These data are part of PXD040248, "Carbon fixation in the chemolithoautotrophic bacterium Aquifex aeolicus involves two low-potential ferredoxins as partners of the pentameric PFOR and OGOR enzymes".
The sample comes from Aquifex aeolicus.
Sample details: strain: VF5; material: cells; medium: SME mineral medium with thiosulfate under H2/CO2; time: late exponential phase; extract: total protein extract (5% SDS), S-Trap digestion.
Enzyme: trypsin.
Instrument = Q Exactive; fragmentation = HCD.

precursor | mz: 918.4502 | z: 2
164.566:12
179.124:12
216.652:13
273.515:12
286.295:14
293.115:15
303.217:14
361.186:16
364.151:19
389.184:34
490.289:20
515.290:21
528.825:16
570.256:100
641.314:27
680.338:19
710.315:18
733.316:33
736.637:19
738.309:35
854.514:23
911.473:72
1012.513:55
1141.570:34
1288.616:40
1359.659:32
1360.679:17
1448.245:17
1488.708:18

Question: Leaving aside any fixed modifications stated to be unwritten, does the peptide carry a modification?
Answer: No reportable modification.

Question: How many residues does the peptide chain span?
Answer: Number of residues: 16.

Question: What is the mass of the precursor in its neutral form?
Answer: By the relation M = (m/z − 1.00728) × 2, M is 1834.886 Da.

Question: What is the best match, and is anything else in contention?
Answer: IAYEAFETPNANPDRK
Estimated confidence: 99%
Close rivals: -

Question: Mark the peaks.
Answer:
ion	m/z
y(8)+	911.473
y(9)+	1012.513
y(11)+	1288.616
y(10)+	1141.570
y(12)+	1359.659
y(4)+	515.290
AYE internal	364.151
y(12)++	680.338
y(13)+	1488.708
y(2)+	303.217

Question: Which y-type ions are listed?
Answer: y2, y4, y8, y9, y10, y11, y12 and y13.

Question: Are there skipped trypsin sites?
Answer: 1, C-terminal to R15.